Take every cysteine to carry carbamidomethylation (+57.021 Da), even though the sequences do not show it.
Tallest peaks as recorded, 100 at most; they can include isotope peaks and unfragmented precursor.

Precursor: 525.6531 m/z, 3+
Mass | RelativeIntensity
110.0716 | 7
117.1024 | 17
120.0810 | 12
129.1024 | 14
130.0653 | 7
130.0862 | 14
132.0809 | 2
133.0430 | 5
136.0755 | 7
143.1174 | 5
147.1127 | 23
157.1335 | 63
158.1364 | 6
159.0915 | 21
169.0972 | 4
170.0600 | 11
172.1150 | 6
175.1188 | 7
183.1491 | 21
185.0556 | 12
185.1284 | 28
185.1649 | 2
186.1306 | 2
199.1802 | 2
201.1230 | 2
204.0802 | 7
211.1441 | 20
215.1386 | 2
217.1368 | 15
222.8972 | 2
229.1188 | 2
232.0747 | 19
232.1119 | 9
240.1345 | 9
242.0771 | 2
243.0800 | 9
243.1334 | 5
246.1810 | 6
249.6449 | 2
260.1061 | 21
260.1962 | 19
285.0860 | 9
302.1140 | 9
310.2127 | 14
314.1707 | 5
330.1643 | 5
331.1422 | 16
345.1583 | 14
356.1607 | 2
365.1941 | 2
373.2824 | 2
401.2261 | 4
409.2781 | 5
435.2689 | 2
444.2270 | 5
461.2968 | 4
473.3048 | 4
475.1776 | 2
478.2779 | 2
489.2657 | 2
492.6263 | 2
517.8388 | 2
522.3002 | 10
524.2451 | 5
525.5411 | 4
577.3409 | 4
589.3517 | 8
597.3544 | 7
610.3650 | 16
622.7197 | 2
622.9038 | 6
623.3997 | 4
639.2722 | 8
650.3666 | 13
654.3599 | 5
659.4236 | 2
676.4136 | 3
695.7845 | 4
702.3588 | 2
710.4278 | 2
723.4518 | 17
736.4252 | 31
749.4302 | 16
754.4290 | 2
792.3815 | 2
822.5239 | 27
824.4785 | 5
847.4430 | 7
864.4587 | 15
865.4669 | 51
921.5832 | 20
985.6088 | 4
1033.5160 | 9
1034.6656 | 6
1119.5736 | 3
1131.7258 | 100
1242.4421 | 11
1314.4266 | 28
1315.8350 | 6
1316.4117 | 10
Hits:
#1 VCALPLVVIHQVVK: secure
Modified residues: only the fixed ones | Formula: C73H127N19O17S | Monoisotopic mass: 1573.9378 Da | Error: -0.2 ppm | Backbone bonds with an ion: 12 of 13 | Order not fixed by the main ion series: Q11-V12
Fragment ions: 1131.7258 = y10, 822.5239 = y7, 147.1127 = y1, 260.1061 = b2, 921.5832 = y8, 723.4518 = y6, 610.3650 = y5, 331.1422 = b3, 129.1024 = y1-H2O, 310.2127 = internal-PLV, 345.1583 = internal-CAL, 130.0862 = y1-NH3, 232.1119 = a2, 110.0716 = Imm-H, 1034.6656 = y9, 1315.8350 = y12, 622.9038 = y11++, 246.1810 = y2, 444.2270 = b4, 133.0430 = Imm-C(cam), 409.2781 = internal-PLVV, 654.3599 = b6, 461.2968 = y8++, 473.3048 = y4, 623.3997 = y11++ M+1, 478.2779 = internal-VIHQ, 517.8388 = y9++, 659.4236 = internal-PLVVIH, 365.1941 = internal-HQV, 492.6263 = y13+++

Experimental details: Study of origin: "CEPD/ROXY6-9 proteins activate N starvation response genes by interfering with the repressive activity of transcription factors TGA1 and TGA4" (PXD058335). Material from Arabidopsis thaliana was analysed. The sample: strain: Col-0; material: root; treatment: biotin 150 µM, 1 h; extract: streptavidin pull-down of biotinylated proteins. Digested with trypsin. Acquisition was done on Q Exactive HF. Fragment peaks have been charge-reduced to 1+ wherever their charge could be determined.